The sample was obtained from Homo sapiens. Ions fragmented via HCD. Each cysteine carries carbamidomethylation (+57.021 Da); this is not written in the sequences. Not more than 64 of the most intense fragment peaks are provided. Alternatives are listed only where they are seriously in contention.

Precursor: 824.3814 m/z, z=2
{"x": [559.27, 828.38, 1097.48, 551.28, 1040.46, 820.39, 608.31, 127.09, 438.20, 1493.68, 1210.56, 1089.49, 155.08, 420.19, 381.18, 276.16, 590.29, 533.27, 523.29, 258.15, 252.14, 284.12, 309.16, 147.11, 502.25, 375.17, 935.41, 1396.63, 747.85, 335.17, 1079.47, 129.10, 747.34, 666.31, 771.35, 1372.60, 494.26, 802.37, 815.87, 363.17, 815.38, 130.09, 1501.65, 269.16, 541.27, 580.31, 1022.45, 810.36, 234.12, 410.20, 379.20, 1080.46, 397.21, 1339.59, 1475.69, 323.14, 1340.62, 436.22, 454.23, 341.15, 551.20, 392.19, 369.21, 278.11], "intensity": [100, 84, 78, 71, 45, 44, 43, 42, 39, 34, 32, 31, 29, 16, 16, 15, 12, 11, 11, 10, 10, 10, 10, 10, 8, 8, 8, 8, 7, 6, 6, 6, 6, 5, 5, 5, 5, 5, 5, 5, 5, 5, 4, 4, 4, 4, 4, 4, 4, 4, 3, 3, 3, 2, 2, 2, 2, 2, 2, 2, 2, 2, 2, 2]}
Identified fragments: 147.11 is y1 +K, 276.16 is y2 +E, 502.25 is y4 +PE, 559.27 is y5 +G, 771.35 is y7 +PD, 828.38 is y8 +G, 1040.46 is y10 +PD, 1097.48 is y11 +G, 1210.56 is y12 +L, 1396.63 is y14 +GE, 1493.68 is y15 +P, 747.34 is y15^2, 155.08 is b2 +GP, 252.14 is b3 +P, 309.16 is b4 +G, 438.20 is b5 +E, 551.28 is b6 +L, 608.31 is b7 +G, 820.39 is b9 +PD, 1089.49 is b12 +GPD, 1372.60 is b15 +GPE, 1501.65 is b16 +E, 129.10 is y1-H2O, 130.09 is y1-NH3, 258.15 is y2-H2O, 541.27 is y5-H2O, 810.36 is y8-H2O, 1022.45 is y10-H2O, 1079.47 is y11-H2O, 1080.46 is y11-NH3, 234.12 is b3-H2O, 420.19 is b5-H2O, 533.27 is b6-H2O, 590.29 is b7-H2O, 802.37 is b9-H2O, 127.09 is a2, 410.20 is a5, 523.29 is a6, 580.31 is a7, 815.38 is prec-H2O^2, 815.87 is prec-NH3^2, 284.12 is internal PGE, 381.18 is internal PPGE, 397.21 is internal PGEL, 454.23 is internal PGELG, 494.26 is internal PPGEL, 747.85 is y15^2 iso1
Candidate: GPPGELGPDGPDGPEEK 0.98
Elemental formula: C70H106N18O28
Mass error: +3.5 ppm
Source protein: U1 small nuclear ribonucleoprotein 70 kDa (SNRNP70, P08621)